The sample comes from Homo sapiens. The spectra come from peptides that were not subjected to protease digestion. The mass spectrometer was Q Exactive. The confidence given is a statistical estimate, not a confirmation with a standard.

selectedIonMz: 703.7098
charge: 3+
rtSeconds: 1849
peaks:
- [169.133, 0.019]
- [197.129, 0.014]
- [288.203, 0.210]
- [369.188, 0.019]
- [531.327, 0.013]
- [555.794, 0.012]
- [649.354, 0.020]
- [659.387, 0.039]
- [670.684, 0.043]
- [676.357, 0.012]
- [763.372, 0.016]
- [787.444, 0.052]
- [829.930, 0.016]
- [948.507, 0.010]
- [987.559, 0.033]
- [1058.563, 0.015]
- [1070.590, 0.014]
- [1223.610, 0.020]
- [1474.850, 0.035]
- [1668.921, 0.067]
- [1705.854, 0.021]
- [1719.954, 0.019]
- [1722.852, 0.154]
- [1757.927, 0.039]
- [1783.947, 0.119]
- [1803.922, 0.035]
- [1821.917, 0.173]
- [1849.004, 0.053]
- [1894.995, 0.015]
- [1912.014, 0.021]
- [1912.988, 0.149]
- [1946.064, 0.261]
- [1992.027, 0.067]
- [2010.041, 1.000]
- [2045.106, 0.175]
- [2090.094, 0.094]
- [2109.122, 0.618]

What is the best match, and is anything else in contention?
VPEDGHKVIM[Oxidation]SLQQKDLR
Confidence in the match: high, 99%

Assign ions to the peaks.
| m/z | ion |
|---|---|
| 2010.041 | y17+ |
| 2109.122 | p+ |
| 288.203 | y2+ |
| 1821.917 | b16+ |
| 1912.988 | y16+ |
| 1783.947 | y15+ |
| 1992.027 | y17-H2O+ |
| 1668.921 | y14+ |
| 1849.004 | y16-CH4SO+ |
| 787.444 | y6+ |
| 670.684 | y17+++ |
| 1757.927 | b16-CH4SO+ |
| 659.387 | y5+ |
| 1803.922 | b16-H2O+ |
| 1474.850 | y12+ |
| 987.559 | y8+ |
| 169.133 | a2+ |
| 1719.954 | y15-CH4SO+ |
| 763.372 | b7+ |
| 1058.563 | b10-CH4SO+ |
| 1894.995 | y16-H2O+ |
| 197.129 | b2+ |
| 1070.590 | y9-CH4SO+ |
| 531.327 | y4+ |